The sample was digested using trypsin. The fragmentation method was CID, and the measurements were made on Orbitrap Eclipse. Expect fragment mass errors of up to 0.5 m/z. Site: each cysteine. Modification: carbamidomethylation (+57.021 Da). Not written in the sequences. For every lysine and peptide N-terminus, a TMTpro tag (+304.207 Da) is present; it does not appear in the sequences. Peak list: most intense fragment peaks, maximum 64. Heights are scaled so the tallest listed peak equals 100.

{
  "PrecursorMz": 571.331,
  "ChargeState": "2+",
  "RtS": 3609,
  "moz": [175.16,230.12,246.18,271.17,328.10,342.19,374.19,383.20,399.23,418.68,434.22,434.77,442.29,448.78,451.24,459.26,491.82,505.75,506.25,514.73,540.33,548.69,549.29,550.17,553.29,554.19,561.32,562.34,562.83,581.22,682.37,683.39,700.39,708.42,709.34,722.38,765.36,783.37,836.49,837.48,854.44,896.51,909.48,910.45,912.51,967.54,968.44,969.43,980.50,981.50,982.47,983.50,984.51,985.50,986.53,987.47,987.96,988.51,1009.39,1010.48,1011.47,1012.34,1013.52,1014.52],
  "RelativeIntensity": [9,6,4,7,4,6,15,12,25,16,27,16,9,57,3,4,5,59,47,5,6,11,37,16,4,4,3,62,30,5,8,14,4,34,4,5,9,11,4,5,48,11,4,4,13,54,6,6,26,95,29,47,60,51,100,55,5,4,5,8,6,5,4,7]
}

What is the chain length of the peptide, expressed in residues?
It has 7 residues.

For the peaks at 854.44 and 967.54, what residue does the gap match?
It works out to 113.10, which fits leucine or isoleucine (L/I) (residue mass 113.08).

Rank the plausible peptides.
EFTTALR (0.99)

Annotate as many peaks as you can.
- y1, 175.16
- y2-17, 271.17
- y3-17, 342.19
- b1, 434.22
- y4-18, 442.29
- a2, 553.29
- y5, 561.32
- precursor-18^2, 562.34
- b2, 581.22
- b3, 682.37
- y6, 708.42
- y6 13C, 709.34
- b4-18, 765.36
- b4, 783.37
- b5-18, 836.49
- b5, 854.44
- b6, 967.54
- b6 13C, 968.44

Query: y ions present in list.
y1, y5 and y6.

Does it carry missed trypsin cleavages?
Zero missed sites.